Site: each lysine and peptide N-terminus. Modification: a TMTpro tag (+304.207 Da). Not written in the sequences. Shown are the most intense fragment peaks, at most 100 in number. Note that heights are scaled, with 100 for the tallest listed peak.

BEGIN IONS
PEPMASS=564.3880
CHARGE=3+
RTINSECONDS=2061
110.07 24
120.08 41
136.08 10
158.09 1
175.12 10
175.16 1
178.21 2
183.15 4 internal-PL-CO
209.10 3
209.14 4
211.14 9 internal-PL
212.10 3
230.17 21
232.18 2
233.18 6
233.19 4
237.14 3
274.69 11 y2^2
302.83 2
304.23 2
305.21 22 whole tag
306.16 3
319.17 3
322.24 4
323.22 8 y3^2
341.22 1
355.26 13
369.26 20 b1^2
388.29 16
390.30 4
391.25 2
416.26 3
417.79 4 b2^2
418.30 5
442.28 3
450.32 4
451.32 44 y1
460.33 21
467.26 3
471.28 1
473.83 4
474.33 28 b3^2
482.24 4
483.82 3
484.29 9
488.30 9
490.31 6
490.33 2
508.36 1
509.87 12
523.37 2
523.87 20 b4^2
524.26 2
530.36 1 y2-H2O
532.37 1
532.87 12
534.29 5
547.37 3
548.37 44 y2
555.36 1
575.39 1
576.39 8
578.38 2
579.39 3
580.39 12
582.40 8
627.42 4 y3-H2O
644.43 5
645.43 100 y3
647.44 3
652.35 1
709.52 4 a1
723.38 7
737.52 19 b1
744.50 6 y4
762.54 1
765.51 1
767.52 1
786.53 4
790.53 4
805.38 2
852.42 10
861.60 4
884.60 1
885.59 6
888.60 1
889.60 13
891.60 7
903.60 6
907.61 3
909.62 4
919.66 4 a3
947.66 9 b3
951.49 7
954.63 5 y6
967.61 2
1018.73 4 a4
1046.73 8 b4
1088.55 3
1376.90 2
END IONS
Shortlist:
1) KPLVPPK (prob. 99%)
Modifications: only the fixed ones | Elemental formula: C62[13C]21H142N12[15N]6O17 | Monoisotopic mass: 1690.1327 Da | Protein's organism: Mus musculus | Neutral mass: 1690.142 Da

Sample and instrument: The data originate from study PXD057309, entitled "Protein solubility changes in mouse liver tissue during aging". Sampled organism(s): Mus musculus. Sample details: run type: fraction series; material: liver; fraction: 15. Digest: trypsin. The mass spectrometer used was Orbitrap Exploris 480, with HCD as the fragmentation method.